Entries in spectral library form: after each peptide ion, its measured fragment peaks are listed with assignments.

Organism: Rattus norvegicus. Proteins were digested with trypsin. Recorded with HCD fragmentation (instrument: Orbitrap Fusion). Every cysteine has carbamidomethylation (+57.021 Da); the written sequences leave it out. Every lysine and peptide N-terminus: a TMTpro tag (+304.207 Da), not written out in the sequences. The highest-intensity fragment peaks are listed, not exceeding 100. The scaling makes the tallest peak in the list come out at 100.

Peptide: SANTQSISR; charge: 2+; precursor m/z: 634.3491
  157.109: 1 <y1-H2O>
  158.092: 6 <y1-NH3>
  171.076: 1
  173.128: 2
  173.498: 6
  173.503: 2
  175.119: 30 <y1>
  198.087: 2
  202.118: 2
  212.103: 1
  216.098: 2
  227.114: 2
  230.113: 4
  230.170: 10
  232.177: 3
  233.180: 6
  244.140: 1 <y2-H2O>
  245.124: 13 <y2-NH3>
  262.151: 7 <y2>
  287.135: 2 <internal-ANT>
  305.214: 5 <whole tag>
  316.688: 2
  330.685: 13
  339.198: 7
  339.690: 5
  348.204: 2
  358.208: 3 <y3-NH3>
  364.251: 2 <a1>
  375.235: 5 <y3>
  392.246: 12 <b1>
  394.715: 5
  395.205: 1
  413.178: 3
  415.720: 2
  427.205: 2
  429.225: 3
  429.716: 2
  435.289: 2 <a2>
  438.230: 8
  445.240: 2 <y4-NH3>
  447.236: 6
  462.267: 6 <y4>
  463.284: 7 <b2>
  484.215: 1
  526.263: 2
  549.331: 2 <a3>
  573.298: 2 <y5-NH3>
  577.326: 14 <b3>
  586.320: 2
  586.821: 22
  590.325: 6 <y5>
  612.337: 4
  619.344: 3
  625.344: 13 <parent-H2O(2+)>
  626.336: 2
  650.379: 3 <a4>
  678.374: 10 <b4>
  691.373: 5 <y6>
  778.438: 2 <a5>
  788.390: 4 <y7-NH3>
  805.415: 5 <y7>
  806.431: 8 <b5>
  865.469: 2 <a6>
  875.453: 9 <b6-H2O>
  893.464: 12 <b6>
  963.484: 5
  988.539: 2 <b7-H2O>
  1006.549: 4 <b7>
  1011.496: 2
  1012.498: 3
  1015.508: 4
  1017.513: 5
  1020.509: 3
  1035.520: 4
  1036.521: 4
  1038.528: 8
  1045.527: 1
  1053.544: 2
  1063.528: 3
  1066.543: 2
  1069.548: 3
  1076.535: 2
  1077.542: 2
  1088.544: 2
  1089.538: 12
  1090.533: 16
  1092.554: 4
  1093.547: 8
  1095.553: 12
  1106.556: 31
  1107.556: 100
  1110.568: 65
  1113.574: 83
  1120.558: 2
  1134.547: 2
  1135.549: 4
  1136.554: 4
  1138.564: 7
  1141.572: 3
  1142.569: 4
Probability: 0.99

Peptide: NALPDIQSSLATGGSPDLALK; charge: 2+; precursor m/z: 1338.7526
  120.466: 4
  124.984: 4
  137.491: 4
  139.116: 4
  172.371: 4
  178.123: 27
  185.092: 4 <internal-SP>
  195.049: 4
  213.087: 16 <internal-PD>
  230.170: 10
  251.203: 4
  267.253: 4
  268.926: 4
  283.086: 4
  305.214: 15 <whole tag>
  326.171: 6 <internal-LPD>
  391.263: 9 <a1>
  399.502: 4
  400.842: 4
  418.298: 5
  418.361: 4
  419.257: 94 <b1>
  450.270: 5
  451.319: 56 <y1>
  454.229: 9 <internal-PDIQ>
  462.299: 35 <a2>
  469.175: 5
  475.290: 4
  489.290: 5
  490.294: 100 <b2>
  522.921: 5
  558.355: 7
  563.521: 4
  564.404: 31 <y2>
  575.384: 37 <a3>
  603.352: 6
  603.378: 90 <b3>
  616.527: 4
  635.440: 22 <y3>
  644.015: 4
  714.526: 4
  722.232: 9
  722.270: 7
  748.525: 21 <y4>
  810.628: 4
  815.459: 38 <b5>
  928.536: 8 <b6>
  960.602: 19 <y6>
  1057.893: 5
  1161.675: 5 <y9>
  1218.818: 5
  1262.716: 7 <y10>
  1504.629: 4
  1664.323: 6
  2022.457: 6
  2217.629: 5
  2342.309: 6
Probability: 0.99